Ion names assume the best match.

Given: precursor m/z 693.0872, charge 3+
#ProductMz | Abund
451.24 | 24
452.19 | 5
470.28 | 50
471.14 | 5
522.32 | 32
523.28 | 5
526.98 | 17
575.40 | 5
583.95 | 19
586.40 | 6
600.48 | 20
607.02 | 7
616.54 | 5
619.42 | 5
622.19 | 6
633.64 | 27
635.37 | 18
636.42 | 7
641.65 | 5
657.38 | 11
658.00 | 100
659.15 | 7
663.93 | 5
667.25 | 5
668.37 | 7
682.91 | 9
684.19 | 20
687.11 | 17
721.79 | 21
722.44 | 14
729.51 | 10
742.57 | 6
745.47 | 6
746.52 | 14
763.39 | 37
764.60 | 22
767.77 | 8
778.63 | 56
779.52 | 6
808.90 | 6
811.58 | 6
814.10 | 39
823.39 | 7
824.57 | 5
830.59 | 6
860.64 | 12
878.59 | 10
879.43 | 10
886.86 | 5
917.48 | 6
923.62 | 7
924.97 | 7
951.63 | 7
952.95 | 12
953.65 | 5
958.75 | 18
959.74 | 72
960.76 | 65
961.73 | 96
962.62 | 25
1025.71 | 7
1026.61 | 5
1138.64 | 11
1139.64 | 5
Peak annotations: 451.24: y1, 522.32: y2, 635.37: y3, 763.39: y4, 878.59: y5, 1025.71: y6, 1138.64: y7, 470.28: b3++, 526.98: b4++, 600.48: b5++, 658.00: b6++, 721.79: b7++, 778.63: b8++, 814.10: b9++, 745.47: y4-H2O, 687.11: precursor-H2O+++, 452.19: y1 isotope, 523.28: y2 isotope, 636.42: y3 isotope, 1026.61: y6 isotope, 1139.64: y7 isotope
Candidate: (+304.21)-SK(+304.21)DIFDQLAK(+304.21)
P(correct): 0.99
Also possible: none
Modifications: a TMTpro tag on the N-terminus, a TMTpro tag on K2 and a TMTpro tag on K10 | Formula: C76[13C]21H160N16[15N]6O26 | Calculated mass: 2076.2401 Da | Share of listed intensity explained: 45% | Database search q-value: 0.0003 | Source protein: DNA replication licensing factor MCM3 (MCM3, P25205) | Organism: Homo sapiens

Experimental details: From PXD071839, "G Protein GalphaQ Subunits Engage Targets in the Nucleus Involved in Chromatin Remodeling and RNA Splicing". Sample organism: Homo sapiens. Sample details: strain: HEK293A; material: cells; extract: streptavidin pulldown of biotinylated proteins; multiplexed conditions: Galphaq(Q209L)-TurboID, Galphaq(wild type)-TurboID, TurboID-CaaX control. The enzyme used for digestion was trypsin. Fragmentation was carried out by CID, with Orbitrap Fusion as the instrument. Low-resolution MS/MS; allow 0.5 m/z on fragment masses.